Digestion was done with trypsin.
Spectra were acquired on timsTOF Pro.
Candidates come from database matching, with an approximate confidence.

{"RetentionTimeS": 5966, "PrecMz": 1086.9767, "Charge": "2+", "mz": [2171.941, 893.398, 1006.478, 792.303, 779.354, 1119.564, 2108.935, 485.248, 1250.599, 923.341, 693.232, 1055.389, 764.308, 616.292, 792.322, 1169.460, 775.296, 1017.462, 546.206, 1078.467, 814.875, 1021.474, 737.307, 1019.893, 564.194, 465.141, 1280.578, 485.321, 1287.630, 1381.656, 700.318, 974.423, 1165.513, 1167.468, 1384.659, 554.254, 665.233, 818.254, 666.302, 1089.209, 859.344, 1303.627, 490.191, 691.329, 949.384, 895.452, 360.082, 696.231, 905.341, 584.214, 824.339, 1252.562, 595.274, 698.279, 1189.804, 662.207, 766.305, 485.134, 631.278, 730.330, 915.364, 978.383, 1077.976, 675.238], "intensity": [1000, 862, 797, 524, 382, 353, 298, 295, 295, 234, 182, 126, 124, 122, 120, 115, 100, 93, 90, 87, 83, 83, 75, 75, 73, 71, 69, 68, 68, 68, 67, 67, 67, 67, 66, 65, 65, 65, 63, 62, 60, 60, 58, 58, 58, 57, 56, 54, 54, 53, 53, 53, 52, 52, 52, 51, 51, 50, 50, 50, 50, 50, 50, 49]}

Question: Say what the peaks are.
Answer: y3 +YFR = 485.248 | y4 +M = 616.292 | y5 +Y = 779.354 | y6 +N = 893.398 | y7 +I = 1006.478 | y8 +L = 1119.564 | y9 +M = 1250.599 | y10 +M = 1381.656 | y10²⁺ = 691.329 | b5 = 546.206 | b6 +M(+15.99) = 693.232 | b7 +V = 792.303 | b8 +M = 923.341 | b10 +ML = 1167.468 | b11 +I = 1280.578 | b6-H2O = 675.238 | b8-CH4SO = 859.344 | b8-H2O = 905.341 | a7 = 764.308 | a11 = 1252.562 | precursor-H2O²⁺ = 1077.976 | precursor-NH3²⁺ = 1078.467

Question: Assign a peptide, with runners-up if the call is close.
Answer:
  DLDSDM(+15.99)VMMLINYMYFR | 99%

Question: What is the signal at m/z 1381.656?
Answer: m/z 1381.656, ion y10, the last 10 residues (MMLINYMYFR), charge 1+.

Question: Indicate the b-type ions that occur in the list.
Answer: b5, b6, b7, b8, b10 and b11.

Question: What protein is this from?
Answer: Alpha-1-antitrypsin homolog (LOC113121172, A0A6P6RNI1, Carassius auratus), residues 208 to 224; the same sequence is also encoded elsewhere (other genes: 4).

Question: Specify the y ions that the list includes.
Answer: y3, y4, y5, y6, y7, y8, y9 and y10.